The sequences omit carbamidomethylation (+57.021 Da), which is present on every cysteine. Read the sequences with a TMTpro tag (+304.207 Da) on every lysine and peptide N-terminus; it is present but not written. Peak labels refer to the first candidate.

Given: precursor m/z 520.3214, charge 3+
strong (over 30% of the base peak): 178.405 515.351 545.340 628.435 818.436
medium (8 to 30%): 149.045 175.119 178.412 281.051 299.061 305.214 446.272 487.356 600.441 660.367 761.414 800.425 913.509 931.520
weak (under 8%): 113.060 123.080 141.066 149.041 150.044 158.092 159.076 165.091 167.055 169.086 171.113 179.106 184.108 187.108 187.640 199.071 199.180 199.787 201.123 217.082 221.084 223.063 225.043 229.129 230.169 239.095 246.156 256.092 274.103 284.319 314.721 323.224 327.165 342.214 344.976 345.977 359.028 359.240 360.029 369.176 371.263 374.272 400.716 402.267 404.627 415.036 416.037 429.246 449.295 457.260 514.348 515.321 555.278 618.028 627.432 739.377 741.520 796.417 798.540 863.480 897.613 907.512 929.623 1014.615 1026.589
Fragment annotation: 141.066: int GT-H2O, 158.092: y1-NH3, 159.076: int GT, 171.113: int IG, 175.119: y1, 187.108: int VS, 199.071: int TD-H2O, 201.123: int SL, 217.082: int TD, 229.129: y2-NH3, 246.156: y2, 256.092: int GTD-H2O, 274.103: int GTD, 305.214: tag ion, 342.214: y3-NH3, 359.240: y3, 374.272: a1, 400.716: y8-H2O++, 402.267: b1, 429.246: y4-NH3, 446.272: y4, 457.260: y9-H2O++, 487.356: a2, 515.351: b2, 545.340: y5, 600.441: a3, 628.435: b3, 660.367: y6, 741.520: b4, 761.414: y7, 798.540: b5, 800.425: y8-H2O, 818.436: y8, 913.509: y9-H2O, 931.520: y9, 1014.615: b7, 1026.589: y10-H2O
Match: PLLIGTDVSLAR
Reliability: 99%
PTMs: only the fixed ones | Theoretical neutral mass: 1557.9415 Da | Mass error: +0.6 ppm | Share of listed intensity explained: 72% | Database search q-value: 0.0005 | Source protein: DDB1- and CUL4-associated factor 1 (DCAF1, Q9Y4B6) | Neutral mass: 1557.942 Da

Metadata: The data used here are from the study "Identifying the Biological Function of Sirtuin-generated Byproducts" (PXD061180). organism=Homo sapiens. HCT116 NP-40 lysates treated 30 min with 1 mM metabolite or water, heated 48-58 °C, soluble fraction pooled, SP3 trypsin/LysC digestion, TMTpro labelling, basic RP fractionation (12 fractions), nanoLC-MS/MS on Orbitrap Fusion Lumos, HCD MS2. The digesting enzyme was trypsin. Instrument: Orbitrap Fusion Lumos; fragmentation: HCD.